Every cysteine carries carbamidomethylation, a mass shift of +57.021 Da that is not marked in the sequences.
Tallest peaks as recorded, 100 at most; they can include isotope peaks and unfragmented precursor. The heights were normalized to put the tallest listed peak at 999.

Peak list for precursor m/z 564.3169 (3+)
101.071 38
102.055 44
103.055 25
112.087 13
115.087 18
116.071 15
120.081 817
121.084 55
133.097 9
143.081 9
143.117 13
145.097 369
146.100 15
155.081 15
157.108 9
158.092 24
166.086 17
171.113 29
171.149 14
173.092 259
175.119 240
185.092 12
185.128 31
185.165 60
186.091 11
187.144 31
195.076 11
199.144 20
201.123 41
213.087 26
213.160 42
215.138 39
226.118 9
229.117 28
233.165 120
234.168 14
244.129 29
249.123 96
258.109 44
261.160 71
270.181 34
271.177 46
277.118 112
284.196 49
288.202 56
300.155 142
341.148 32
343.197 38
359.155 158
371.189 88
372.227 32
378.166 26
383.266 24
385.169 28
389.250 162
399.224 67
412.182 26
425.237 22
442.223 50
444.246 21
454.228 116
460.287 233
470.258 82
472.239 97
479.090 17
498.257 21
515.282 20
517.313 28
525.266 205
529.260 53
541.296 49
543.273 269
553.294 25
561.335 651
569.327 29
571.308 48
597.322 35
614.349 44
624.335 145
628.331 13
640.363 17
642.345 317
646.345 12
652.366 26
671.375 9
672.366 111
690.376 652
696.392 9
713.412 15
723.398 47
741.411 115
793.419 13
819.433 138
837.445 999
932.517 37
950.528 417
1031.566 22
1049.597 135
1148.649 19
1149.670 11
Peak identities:
| m/z | ion |
|---|---|
| 837.45 | y7 |
| 120.08 | imm. F |
| 690.38 | y6 |
| 561.34 | y5 |
| 950.53 | y8 |
| 145.10 | a2 |
| 642.35 | b7 |
| 543.27 | b6 |
| 173.09 | b2 |
| 175.12 | y1 |
| 460.29 | y4 |
| 525.27 | b6-H2O |
| 389.25 | y3 |
| 359.16 | b4 |
| 624.34 | b7-H2O |
| 300.16 | ADL internal |
| 819.43 | y7-H2O |
| 1049.60 | y9 |
| 233.17 | LF-CO internal |
| 454.23 | b5-H2O |
| 741.41 | b8 |
| 277.12 | FE internal |
| 672.37 | y6-H2O |
| 472.24 | b5 |
| 249.12 | FE-CO internal |
| 371.19 | AADL internal |
| 261.16 | LF internal |
| 399.22 | DLAV internal |
| 185.17 | VL-CO internal |
| 288.20 | y2 |
| 121.08 | imm. F isotope |
| 284.20 | LAV internal |
| 723.40 | b8-H2O |
| 271.18 | y2-NH3 |
| 614.35 | a7 |
| 258.11 | AAD internal |
| 102.06 | imm. E |
| 213.16 | VL internal |
| 201.12 | DL-CO internal |
| 215.14 | TL internal |
| 932.52 | y8-H2O |
| 270.18 | AVV internal |
| 372.23 | y3-NH3 |
| 341.15 | b4-H2O |
| 187.14 | TL-CO internal |
| 185.13 | LA internal |
| 244.13 | b3 |
| 171.11 | AV internal |
| 229.12 | DL internal |
| 378.17 | FET internal |
| 383.27 | LAVV internal |
| 158.09 | y1-NH3 |
| 444.25 | a5 |
| 515.28 | a6 |
| 199.14 | VV internal |
| 115.09 | AA-CO internal |
| 146.10 | a2 isotope |
| 155.08 | b2-H2O |
| 171.15 | VV-CO internal |
| 234.17 | LF-CO internal isotope |
| 143.12 | AV-CO internal |
| 112.09 | imm. R-NH3 |
| 157.11 | y1-H2O |
| 143.08 | AA internal |
| 226.12 | b3-H2O |
Possible sequences:
1. TAADLAVVLFETATLR (0.99)
Elemental formula: C76H127N19O24 | Theoretical neutral mass: 1689.9301 Da | Mass error: -0.7 ppm | Intensity explained: 91% | Source protein: Endoplasmin (hsp90b1, Q7T3L3) | Protein positions: 709-724 | Precursor neutral mass: 1689.929 Da

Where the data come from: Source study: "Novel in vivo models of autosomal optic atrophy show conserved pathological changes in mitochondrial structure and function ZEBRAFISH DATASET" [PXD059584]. Sample source (organism): Danio rerio. Sample details: material: larval heads. The peptides come from proteins digested with trypsin. Analysis was carried out on Q Exactive. Fragment m/z values are singly charged equivalents where a charge could be assigned, and as recorded otherwise.